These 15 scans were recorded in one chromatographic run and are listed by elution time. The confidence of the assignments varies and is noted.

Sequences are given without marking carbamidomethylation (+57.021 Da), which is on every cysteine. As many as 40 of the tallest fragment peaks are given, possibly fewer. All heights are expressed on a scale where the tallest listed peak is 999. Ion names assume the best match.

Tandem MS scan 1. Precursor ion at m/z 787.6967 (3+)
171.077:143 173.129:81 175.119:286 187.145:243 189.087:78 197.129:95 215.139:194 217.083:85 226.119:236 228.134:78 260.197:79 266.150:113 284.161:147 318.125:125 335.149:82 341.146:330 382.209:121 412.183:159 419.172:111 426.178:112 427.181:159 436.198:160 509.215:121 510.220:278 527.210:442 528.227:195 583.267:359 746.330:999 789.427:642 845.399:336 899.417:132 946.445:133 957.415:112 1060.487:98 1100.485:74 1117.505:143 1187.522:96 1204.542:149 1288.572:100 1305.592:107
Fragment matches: y1 +R at 175.119, y2 +C at 335.149, y3 +T at 436.198, y4 +F at 583.267, y5 +Y at 746.330, y6 +V at 845.399, y7 +T at 946.445, y8 +N at 1060.487, y9 +G at 1117.505, y10 +S at 1204.542, y11 +T at 1305.592, b2 +IT at 215.139, b9 at 957.415, y2-NH3 at 318.125, y3-NH3 at 419.172, y9-NH3 at 1100.485, y10-NH3 at 1187.522, y11-NH3 at 1288.572, b2-H2O at 197.129, b3-H2O at 284.161, a2 at 187.145, internal TS-H2O at 171.077, internal TS at 189.087, internal SE at 217.083, internal PQ at 226.119, internal PQD at 341.146, internal PQDA at 412.183, internal PQDAD at 527.210
ID: ITSEPQDADVTSGNTVYFTCR - 99%
PTMs: only the fixed ones
Calculated monoisotopic mass: 2360.0591 Da
Matched intensity: 73%
Cleavages seen: 13 of 20
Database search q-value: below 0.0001
Measured neutral mass: 2360.068 Da
Residues the ladder does not order: I1-T2, S3-D9

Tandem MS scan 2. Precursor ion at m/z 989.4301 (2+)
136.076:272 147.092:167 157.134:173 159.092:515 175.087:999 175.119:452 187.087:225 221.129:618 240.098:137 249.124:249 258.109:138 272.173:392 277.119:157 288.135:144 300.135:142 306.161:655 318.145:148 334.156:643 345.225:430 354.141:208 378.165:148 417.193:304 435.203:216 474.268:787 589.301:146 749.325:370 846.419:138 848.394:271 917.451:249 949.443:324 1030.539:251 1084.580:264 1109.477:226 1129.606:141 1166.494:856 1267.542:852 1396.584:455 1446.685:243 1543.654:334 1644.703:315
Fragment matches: y1 +R at 175.119, y3 +GL at 345.225, y4 +E at 474.268, y6 +CD at 749.325, y7 +V at 848.394, y8 +T at 949.443, y9 +C at 1109.477, y10 +G at 1166.494, y11 +T at 1267.542, y12 +E at 1396.584, y13 +F at 1543.654, y14 +T at 1644.703, b2 +FW at 334.156, b3 +T at 435.203, b3-H2O at 417.193, a2 at 306.161, internal TF-CO at 221.129, internal TF at 249.124, internal FE at 277.119, internal WT at 288.135, internal TFE at 378.165, W immonium at 159.092
ID: FWTFETGCTVCDEGLR - 99%
PTMs: only the fixed ones
Calculated monoisotopic mass: 1976.8397 Da
Matched intensity: 68%
Cleavages seen: 12 of 15
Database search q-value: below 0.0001
Measured neutral mass: 1976.846 Da
Residues the ladder does not order: F1-W2, C11-D12, G14-L15

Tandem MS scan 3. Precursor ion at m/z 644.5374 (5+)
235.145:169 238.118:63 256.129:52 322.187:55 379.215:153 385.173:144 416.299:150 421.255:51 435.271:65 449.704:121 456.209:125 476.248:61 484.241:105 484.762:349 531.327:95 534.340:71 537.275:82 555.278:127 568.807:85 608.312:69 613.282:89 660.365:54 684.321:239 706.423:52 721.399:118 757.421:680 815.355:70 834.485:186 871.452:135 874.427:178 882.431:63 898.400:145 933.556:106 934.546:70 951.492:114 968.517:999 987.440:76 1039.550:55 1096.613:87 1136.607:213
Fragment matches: y3 +LKR at 416.299, y4 +D at 531.327, y5 +E at 660.365, y6 +P at 757.421, y6^2 at 379.215, y8 +PN at 968.517, y8^2 at 484.762, y9 +A at 1039.550, y10 +P at 1136.607, y10^2 at 568.807, b3 +APS at 256.129, b5 +AE at 456.209, b6 +V at 555.278, b7 +E at 684.321, b8 +M at 815.355, b10 +TA at 987.440, y8-NH3 at 951.492, y8-NH3^2 at 476.248, b3-H2O at 238.118, b9-H2O at 898.400, internal LAH at 322.187, internal PSAE at 385.173, internal LAHV at 421.255, internal ILAH at 435.271, internal PSAEV at 484.241, internal PSAEVE at 613.282
ID: APSAEVEMTAYVILAHVTAQPAPNPEDLKR - 90%
PTMs: none
Calculated monoisotopic mass: 3217.6441 Da
Matched intensity: 75%
Cleavages seen: 13 of 29
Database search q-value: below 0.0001
Measured neutral mass: 3217.651 Da
Residues the ladder does not order: A1-S3, A4-E5, T9-A10, Y11-Q20, P23-N24, L28-R30

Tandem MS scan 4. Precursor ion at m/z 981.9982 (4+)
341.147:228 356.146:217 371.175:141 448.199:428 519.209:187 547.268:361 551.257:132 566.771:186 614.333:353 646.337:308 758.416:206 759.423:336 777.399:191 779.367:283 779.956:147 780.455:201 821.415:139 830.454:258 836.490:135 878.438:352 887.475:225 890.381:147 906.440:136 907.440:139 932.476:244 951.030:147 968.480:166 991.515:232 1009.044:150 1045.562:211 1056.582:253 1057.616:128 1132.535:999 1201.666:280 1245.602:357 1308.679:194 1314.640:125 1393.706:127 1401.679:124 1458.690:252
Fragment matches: y6 at 614.333, y7 +Y at 777.399, y8 +E at 906.440, y10 +PE at 1132.535, y10^2 at 566.771, y11 +L at 1245.602, b3 +YFH at 448.199, b4 +V at 547.268, b5 +V at 646.337, b6 +I at 759.423, b7 +A at 830.454, b8 +G at 887.475, b12 at 1314.640, b13-H2O at 1393.706, internal PQD at 341.147, internal PEE at 356.146, internal PMAA at 371.175, internal PEEY at 519.209, y8 M+1 at 907.440
ID: YFHVVIAGPQDSPFEGGTFKLELFLPEEYPMAAPK - 90%
PTMs: none
Calculated monoisotopic mass: 3923.9484 Da
Matched intensity: 56%
Cleavages seen: 12 of 34
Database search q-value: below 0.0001
Measured neutral mass: 3923.964 Da
Residues the ladder does not order: Y1-H3, P9-S12, P13-F24, P26-E27, P30-K35

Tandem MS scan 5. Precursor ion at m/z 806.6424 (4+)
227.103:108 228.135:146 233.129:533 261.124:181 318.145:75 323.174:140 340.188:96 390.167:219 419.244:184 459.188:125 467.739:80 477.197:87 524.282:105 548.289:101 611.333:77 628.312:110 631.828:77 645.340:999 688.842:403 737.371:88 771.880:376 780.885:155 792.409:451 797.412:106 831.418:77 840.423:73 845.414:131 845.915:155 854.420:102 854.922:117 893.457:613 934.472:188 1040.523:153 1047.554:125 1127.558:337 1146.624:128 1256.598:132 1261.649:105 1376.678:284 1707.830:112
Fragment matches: y3 +LMR at 419.244, y4 +E at 548.289, y5 +P at 645.340, y5^2 at 323.174, y6 +F at 792.409, y7 +T at 893.457, y8 +F at 1040.523, y9 +S at 1127.558, y10 +E at 1256.598, b2 +LN at 228.135, b5 +VFH at 611.333, b6 +W at 797.412, b7 +H at 934.472, b7^2 at 467.739, b8 +L at 1047.554, b8^2 at 524.282, b9 +V at 1146.624, b10 +D at 1261.649, b11 +D at 1376.678, b11^2 at 688.842, b12^2 +P at 737.371, b13^2 +S at 780.885, b14 +F at 1707.830, b14^2 at 854.420, y5-NH3 at 628.312, b13-H2O^2 at 771.880, b14-H2O^2 at 845.414, internal PE at 227.103, internal PY-CO at 233.129, internal PY at 261.124, internal PEL at 340.188, internal PYE at 390.167, internal PYES at 477.197, b14-H2O^2 M+1 at 845.915, b14^2 M+1 at 854.922
ID: LNVFHWHLVDDPSFPYESFTFPELMR - 99%
PTMs: none
Calculated monoisotopic mass: 3222.5273 Da
Matched intensity: 95%
Cleavages seen: 19 of 25
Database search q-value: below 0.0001
Measured neutral mass: 3222.540 Da
Residues the ladder does not order: L1-N2, V3-H5, P15-Y16, L24-R26

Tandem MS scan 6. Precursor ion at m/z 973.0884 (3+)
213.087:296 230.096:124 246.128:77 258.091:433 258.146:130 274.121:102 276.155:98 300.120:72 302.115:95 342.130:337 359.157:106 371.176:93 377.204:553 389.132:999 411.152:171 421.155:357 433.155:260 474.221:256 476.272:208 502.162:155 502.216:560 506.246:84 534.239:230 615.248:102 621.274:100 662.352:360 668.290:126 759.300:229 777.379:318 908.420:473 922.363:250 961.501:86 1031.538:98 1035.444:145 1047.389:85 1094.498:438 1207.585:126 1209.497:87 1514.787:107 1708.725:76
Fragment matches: y2 +EK at 276.155, y3 +T at 377.204, y4 +V at 476.272, y5 +W at 662.352, y6 +D at 777.379, y7 +M at 908.420, y8 +W at 1094.498, y9 +L at 1207.585, y13 at 1708.725, b2 +CP at 258.091, b3 +M at 389.132, b4 +I at 502.216, b6 +PC at 759.300, b7 +Y at 922.363, b8 +I at 1035.444, y2-H2O at 258.146, a2 at 230.096, a4 at 474.221, internal PD at 213.087, internal CL-CO at 246.128, internal CL at 274.121, internal SPD at 300.120, internal DW at 302.115, internal PDE at 342.130, internal IPC at 371.176, internal PCY at 421.155, internal WMD at 433.155, internal PDEC at 502.162, internal IPCY at 534.239, internal PDECL at 615.248, internal PCYIS at 621.274
ID: CPMIPCYISSPDECLWMDWVTEK - 99%
PTMs: only the fixed ones
Calculated monoisotopic mass: 2916.2301 Da
Matched intensity: 89%
Cleavages seen: 15 of 22
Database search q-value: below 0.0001
Measured neutral mass: 2916.243 Da
Residues the ladder does not order: C1-P2, P5-C6, P11-C14, E22-K23

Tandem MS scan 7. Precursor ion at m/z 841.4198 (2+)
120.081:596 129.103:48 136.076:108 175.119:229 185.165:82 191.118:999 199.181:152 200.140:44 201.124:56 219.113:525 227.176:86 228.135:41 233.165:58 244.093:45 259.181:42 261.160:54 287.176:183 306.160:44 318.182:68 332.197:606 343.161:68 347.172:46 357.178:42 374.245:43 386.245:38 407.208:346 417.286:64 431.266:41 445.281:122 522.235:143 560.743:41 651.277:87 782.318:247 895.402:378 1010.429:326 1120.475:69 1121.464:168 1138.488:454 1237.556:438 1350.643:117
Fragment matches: y1 +R at 175.119, y2 +M at 306.160, y3 +T at 407.208, y4 +D at 522.235, y5 +E at 651.277, y6 +M at 782.318, y7 +I at 895.402, y8 +D at 1010.429, y9 +Q at 1138.488, y10 +V at 1237.556, y11 +L at 1350.643, b2 +AF at 219.113, b3 +L at 332.197, b4 +L at 445.281, y9-H2O at 1120.475, y9-NH3 at 1121.464, y9-H2O^2 at 560.743, a2 at 191.118, a4 at 417.286, internal LL-CO at 199.181, internal VQ-CO at 200.140, internal LL at 227.176, internal VQ at 228.135, internal FL-CO at 233.165, internal QD at 244.093, internal FL at 261.160, internal VQD at 343.161, internal QDI at 357.178, internal FLL at 374.245, F immonium at 120.081
ID: AFLLVQDIMEDTMR - 99%
PTMs: none
Calculated monoisotopic mass: 1680.8215 Da
Matched intensity: 90%
Cleavages seen: 12 of 13
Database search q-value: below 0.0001
Measured neutral mass: 1680.825 Da
Residues the ladder does not order: A1-F2

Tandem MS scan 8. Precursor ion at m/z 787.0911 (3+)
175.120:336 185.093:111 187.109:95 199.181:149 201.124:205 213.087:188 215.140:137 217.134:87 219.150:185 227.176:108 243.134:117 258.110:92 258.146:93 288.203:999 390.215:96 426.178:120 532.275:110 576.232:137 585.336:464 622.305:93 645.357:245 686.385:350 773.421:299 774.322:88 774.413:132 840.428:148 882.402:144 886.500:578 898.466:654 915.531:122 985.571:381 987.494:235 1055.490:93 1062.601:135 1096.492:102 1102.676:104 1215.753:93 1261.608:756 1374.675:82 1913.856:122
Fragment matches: y1 +R at 175.120, y2 +I at 288.203, y4 +ED at 532.275, y5 +L at 645.357, y6 +Q at 773.421, y7 +L at 886.500, y8 +V at 985.571, b5 at 585.336, b6 +T at 686.385, b8 +PD at 898.466, b11 +FTD at 1261.608, b11-H2O^2 at 622.305, internal PD-CO at 185.093, internal IS at 201.124, internal PD at 213.087, internal LE-CO at 215.140, internal LE at 243.134, internal PDFTD at 576.232
ID: RISLDTPDFTDIVLQLEDIR - 99%
PTMs: none
Calculated monoisotopic mass: 2358.2431 Da
Matched intensity: 70%
Cleavages seen: 11 of 19
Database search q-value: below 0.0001
Measured neutral mass: 2358.251 Da
Residues the ladder does not order: R1-D5, P7-D8, F9-D11, E17-D18

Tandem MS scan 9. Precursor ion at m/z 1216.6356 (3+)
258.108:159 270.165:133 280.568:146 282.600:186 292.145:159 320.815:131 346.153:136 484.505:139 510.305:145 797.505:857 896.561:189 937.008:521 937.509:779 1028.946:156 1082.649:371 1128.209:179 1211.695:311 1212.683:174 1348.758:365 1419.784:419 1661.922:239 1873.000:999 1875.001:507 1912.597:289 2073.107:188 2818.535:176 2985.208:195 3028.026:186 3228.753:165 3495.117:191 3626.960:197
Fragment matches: y6 at 797.505, y7 +V at 896.561, y8 +W at 1082.649, y9 +E at 1211.695, y10 +H at 1348.758, y11 +A at 1419.784, y15 at 1873.000, y15^2 at 937.008, y17 +SI at 2073.107, internal QE at 258.108, internal PLWL at 510.305, y15^2 M+1 at 937.509
ID: ELLSEASFQEALQESIPDIQAHEWVPLWLLR - 90%
PTMs: none
Calculated monoisotopic mass: 3646.8671 Da
Matched intensity: 59%
Cleavages seen: 8 of 30
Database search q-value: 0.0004
Measured neutral mass: 3646.885 Da
Residues the ladder does not order: E1-E14, S15-I16, P17-Q20, P26-R31

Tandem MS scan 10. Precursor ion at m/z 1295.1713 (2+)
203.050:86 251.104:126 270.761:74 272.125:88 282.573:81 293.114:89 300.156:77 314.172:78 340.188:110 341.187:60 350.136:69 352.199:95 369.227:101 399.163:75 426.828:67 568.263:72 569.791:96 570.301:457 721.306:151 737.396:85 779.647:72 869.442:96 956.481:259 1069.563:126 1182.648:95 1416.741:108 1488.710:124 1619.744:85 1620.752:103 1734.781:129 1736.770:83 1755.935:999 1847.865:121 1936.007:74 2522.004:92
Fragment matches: y3 +PPR at 369.227, y6 +GGS at 570.301, y9 +ALD at 869.442, y10 +S at 956.481, y11 +L at 1069.563, y12 +I at 1182.648, y14 +SF at 1416.741, y17 +PEL at 1755.935, b3 +ALD at 300.156, b6 +YEE at 721.306, y3-NH3 at 352.199, internal YE at 293.114, internal ELP at 340.188
ID: ALDYEELPELSFILSALDGGSPPR - 90%
PTMs: none
Calculated monoisotopic mass: 2588.3010 Da
Matched intensity: 59%
Cleavages seen: 10 of 23
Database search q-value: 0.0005
Measured neutral mass: 2588.328 Da
Residues the ladder does not order: A1-D3, Y4-E6, P8-L10, S11-F12, A16-D18, G19-S21, P22-R24

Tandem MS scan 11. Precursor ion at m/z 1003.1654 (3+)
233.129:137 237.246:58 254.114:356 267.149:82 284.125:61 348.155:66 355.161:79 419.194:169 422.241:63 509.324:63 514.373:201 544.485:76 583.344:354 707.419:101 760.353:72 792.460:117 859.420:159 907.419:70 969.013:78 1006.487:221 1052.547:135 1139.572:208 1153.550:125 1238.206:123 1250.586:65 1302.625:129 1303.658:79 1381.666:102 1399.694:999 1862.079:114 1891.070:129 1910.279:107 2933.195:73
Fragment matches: y4 at 514.373, y6 +YD at 792.460, y8 +ME at 1052.547, y9 +S at 1139.572, y10 +Y at 1302.625, y11 +P at 1399.694, b8 at 859.420, b9 +F at 1006.487, b10 +F at 1153.550, b12 +ID at 1381.666, internal PEG at 284.125, internal PYS at 348.155, internal PEGA at 355.161
ID: VPEGAYLEFFIDNIPYSMEYDILIR - 90%
PTMs: none
Calculated monoisotopic mass: 3006.4725 Da
Matched intensity: 52%
Cleavages seen: 10 of 24
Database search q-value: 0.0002
Measured neutral mass: 3006.474 Da
Residues the ladder does not order: V1-E8, I11-D12, N13-I14, M18-E19, Y20-D21, I22-R25

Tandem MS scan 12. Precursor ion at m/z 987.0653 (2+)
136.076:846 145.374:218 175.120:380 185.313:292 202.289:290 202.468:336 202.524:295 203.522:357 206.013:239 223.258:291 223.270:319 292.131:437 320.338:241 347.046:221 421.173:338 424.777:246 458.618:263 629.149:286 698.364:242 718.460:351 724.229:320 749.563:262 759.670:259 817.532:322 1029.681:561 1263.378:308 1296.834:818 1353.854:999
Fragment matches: y1 +R at 175.120, y6 at 718.460, y7 +V at 817.532, y9 +LV at 1029.681, y12 +PGL at 1296.834, y13 +G at 1353.854, b2 +YQ at 292.131, b3 +E at 421.173, Y immonium at 136.076
ID: YQEAQGPGLLVVLFALVR - 90%
PTMs: none
Calculated monoisotopic mass: 1972.1146 Da
Matched intensity: 49%
Cleavages seen: 8 of 17
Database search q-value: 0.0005
Measured neutral mass: 1972.116 Da
Residues the ladder does not order: Y1-Q2, A4-Q5, P7-L9, L10-V11, L13-V17

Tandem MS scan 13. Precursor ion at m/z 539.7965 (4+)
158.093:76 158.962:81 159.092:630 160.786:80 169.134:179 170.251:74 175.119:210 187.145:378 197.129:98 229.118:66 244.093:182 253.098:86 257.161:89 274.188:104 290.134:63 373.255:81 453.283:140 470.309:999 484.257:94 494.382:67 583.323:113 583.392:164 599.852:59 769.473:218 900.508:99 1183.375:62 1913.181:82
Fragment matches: y1 +R at 175.119, y2 +V at 274.188, y3 +V at 373.255, y4 +P at 470.309, y5 +L at 583.392, y6 +W at 769.473, y7 +M at 900.508, y1-NH3 at 158.093, y2-NH3 at 257.161, y4-NH3 at 453.283, b2-H2O at 197.129, b4-H2O at 484.257, b5-H2O at 583.323, a2 at 187.145, internal LD at 229.118, internal DQ at 244.093, W immonium at 159.092
ID: TLWTVLDAIDQMWLPVVR - 90%
PTMs: none
Calculated monoisotopic mass: 2155.1500 Da
Matched intensity: 82%
Cleavages seen: 7 of 17
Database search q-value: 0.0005
Measured neutral mass: 2155.157 Da
Residues the ladder does not order: T1-Q11

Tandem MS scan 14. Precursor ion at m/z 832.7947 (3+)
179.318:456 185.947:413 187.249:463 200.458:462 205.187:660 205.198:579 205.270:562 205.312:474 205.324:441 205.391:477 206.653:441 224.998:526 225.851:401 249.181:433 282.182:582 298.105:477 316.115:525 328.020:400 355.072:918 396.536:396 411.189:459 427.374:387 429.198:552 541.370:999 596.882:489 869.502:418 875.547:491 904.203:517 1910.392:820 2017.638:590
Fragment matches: y5 at 541.370, b3 +EAD at 316.115, b4 +L at 429.198, b3-H2O at 298.105, b4-H2O at 411.189
ID: EADLVIFQFPLYWFSVPAILK - 60%
Measured neutral mass: 2495.362 Da

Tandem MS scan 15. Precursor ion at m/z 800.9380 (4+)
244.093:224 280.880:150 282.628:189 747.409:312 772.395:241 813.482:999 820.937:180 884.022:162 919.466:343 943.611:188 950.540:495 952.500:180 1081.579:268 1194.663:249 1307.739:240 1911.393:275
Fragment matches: y7 at 813.482, y8 +H at 950.540, y9 +M at 1081.579, y10 +L at 1194.663, y11 +L at 1307.739, y13^2 +GE at 747.409, y14^2 +F at 820.937, internal GEG at 244.093
ID: AFTLGLAGLLGEGVFNFGELLMHPVLESLR - 60%
Measured neutral mass: 3199.723 Da

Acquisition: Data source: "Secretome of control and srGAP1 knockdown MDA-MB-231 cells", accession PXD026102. The biological source of the sample is Homo sapiens. The sample: strain: MDA-MB-231; material: conditioned medium (secretome); health: breast cancer; time: 48 h conditioning. Protease for the digest: trypsin. Mass spectrometer used: Q Exactive HF.